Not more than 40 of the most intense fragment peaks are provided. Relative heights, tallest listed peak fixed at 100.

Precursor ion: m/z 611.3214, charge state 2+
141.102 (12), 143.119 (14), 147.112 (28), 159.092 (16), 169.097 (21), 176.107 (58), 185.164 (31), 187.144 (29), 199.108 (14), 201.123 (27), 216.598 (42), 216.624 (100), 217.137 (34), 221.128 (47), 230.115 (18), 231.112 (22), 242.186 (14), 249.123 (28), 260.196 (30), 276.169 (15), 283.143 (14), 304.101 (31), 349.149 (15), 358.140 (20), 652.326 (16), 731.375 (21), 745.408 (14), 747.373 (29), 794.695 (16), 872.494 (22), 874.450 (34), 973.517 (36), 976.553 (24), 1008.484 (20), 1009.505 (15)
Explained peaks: y1 (147.112), y2 (260.196), y6 (745.408), y7 (874.450), y8 (973.517), b2 (249.123), y2-H2O (242.186), b2-H2O (231.112), a2 (221.128)
Top hit: FTVEQEIDLK, high, 99%
Modifications: none; Share of listed intensity explained: 27%; Bonds covered: 5 of 9; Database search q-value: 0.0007; Neutral mass: 1220.628 Da; Residues whose order the peaks leave open: F1-T2, Q5-D8

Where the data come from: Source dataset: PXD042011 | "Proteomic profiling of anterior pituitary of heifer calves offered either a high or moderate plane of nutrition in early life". Biological source: Bos taurus. The sample: material: anterior pituitary; time: 21 weeks of age. Proteins were cut into peptides with trypsin. The mass spectrometer used was Q Exactive HF, with HCD as the fragmentation method.